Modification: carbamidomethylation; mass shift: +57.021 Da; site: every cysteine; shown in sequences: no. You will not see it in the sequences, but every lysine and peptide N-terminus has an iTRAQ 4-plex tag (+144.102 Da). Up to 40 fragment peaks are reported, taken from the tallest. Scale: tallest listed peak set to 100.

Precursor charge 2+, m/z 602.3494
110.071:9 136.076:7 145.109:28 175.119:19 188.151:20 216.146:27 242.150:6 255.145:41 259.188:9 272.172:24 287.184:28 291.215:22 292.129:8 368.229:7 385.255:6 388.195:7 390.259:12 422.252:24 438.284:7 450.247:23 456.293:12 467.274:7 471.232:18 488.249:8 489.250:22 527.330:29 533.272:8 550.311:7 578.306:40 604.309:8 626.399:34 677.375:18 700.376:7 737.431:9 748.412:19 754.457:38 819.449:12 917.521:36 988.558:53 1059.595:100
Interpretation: AAYQVAALPR
Probability: 99%
Explained intensity: 72%
Bonds covered: 9 of 9
Source protein: 2-iminobutanoate/2-iminopropanoate deaminase (Rida, P52760)
Species: Mus musculus
Fragment assignments: 175.119 y(1), 272.172 y(2), 385.255 y(3), 456.293 y(4), 527.330 y(5), 626.399 y(6), 754.457 y(7), 917.521 y(8), 988.558 y(9), 216.146 b(1), 287.184 b(2), 450.247 b(3), 578.306 b(4), 677.375 b(5), 748.412 b(6), 819.449 b(7), 255.145 y(2)-NH3, 368.229 y(3)-NH3, 438.284 y(4)-H2O, 737.431 y(7)-NH3, 188.151 a(1), 259.188 a(2), 422.252 a(3), 550.311 a(4), 242.150 int(VAA), 292.129 int(YQ), 136.076 imm. Y, 145.109 cleaved tag

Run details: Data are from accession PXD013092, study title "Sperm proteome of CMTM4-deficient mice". The sample derives from Mus musculus. Recorded for this sample: material: sperm; itraq mix: Cmtm4 knockout and wild type. The digestion used trypsin. The spectra were recorded on Q Exactive.